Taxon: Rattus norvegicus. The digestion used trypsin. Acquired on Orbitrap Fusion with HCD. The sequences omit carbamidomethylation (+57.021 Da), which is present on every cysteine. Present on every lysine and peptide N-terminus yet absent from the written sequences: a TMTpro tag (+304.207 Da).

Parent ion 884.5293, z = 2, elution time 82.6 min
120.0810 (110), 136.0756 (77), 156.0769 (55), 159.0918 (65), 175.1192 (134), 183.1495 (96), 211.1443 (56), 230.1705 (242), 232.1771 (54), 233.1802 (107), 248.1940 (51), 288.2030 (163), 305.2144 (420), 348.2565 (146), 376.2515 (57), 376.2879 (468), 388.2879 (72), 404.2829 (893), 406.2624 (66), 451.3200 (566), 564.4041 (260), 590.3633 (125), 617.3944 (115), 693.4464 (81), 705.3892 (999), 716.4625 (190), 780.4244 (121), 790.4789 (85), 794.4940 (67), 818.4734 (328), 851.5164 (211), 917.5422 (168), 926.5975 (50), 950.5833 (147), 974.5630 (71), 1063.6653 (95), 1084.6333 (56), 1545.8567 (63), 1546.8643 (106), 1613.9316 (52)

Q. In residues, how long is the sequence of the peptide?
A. Peptide length = 10 residues.

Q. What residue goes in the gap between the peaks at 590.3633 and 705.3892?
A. Measured gap 115.0259 versus residue mass 115.0269: a match to aspartate (D).

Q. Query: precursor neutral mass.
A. With 1.00728 as the proton mass, (m/z − 1.00728) × 2 = 1767.044 Da.

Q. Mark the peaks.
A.
159.0918	imm(W)
305.2144	cleaved tag
376.2879	a1
404.2829	b1
451.3200	y1
564.4041	y2
590.3633	b2
693.4464	y3
705.3892	b3
790.4789	a4
794.4940	y4
818.4734	b4
851.5164	y5
917.5422	b5
950.5833	y6
974.5630	b6
1063.6653	y7

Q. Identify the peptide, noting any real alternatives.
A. VWDIVGTELK
ID confidence: 99%

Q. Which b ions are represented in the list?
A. b1, b2, b3, b4, b5 and b6.

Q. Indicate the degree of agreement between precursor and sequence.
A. The theoretical value, m/z 884.5287, yields a relative error of +0.7 ppm.